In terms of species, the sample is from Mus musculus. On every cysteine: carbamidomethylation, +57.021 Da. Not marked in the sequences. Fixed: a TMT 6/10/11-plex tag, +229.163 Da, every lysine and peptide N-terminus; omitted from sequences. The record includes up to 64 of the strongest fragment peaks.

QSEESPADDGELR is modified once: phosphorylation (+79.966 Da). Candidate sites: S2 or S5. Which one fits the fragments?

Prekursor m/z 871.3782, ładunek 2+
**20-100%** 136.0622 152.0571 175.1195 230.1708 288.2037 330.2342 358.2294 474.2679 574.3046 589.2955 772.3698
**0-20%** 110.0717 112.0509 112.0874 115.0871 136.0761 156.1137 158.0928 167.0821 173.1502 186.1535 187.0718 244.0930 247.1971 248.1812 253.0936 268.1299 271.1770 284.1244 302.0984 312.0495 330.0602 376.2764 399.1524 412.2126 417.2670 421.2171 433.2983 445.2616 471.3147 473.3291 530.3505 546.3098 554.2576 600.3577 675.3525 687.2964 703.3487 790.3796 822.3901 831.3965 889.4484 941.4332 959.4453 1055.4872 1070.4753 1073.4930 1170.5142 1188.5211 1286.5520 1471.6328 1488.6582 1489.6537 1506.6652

The site is S5, that is, QSEES[Phospho]PADDGELR. Fits S5, not S2: b2 at 445.2616, b3 at 574.3046 and b4 at 703.3487.

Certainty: 0.99
Matched peaks:
immonium R-NH3: 112.0874
y1-NH3: 158.0928
y1: 175.1195
AD internal: 187.0718
cleaved tag: 230.1708
y2-NH3: 271.1770
PAD internal: 284.1244
y2: 288.2037
ADD internal: 302.0984
a1: 330.2342
b1: 358.2294
PADD internal: 399.1524
a2: 417.2670
b2: 445.2616
y4: 474.2679
a3: 546.3098
b3: 574.3046
y5: 589.2955
a4: 675.3525
y6-NH3: 687.2964
b4: 703.3487
b5-H3PO4: 772.3698
parent-H3PO4++: 822.3901
y9-H3PO4: 941.4332
b8-H3PO4: 1055.4872
y10-H3PO4: 1070.4753
b9-H3PO4: 1170.5142
y12-H3PO4: 1286.5520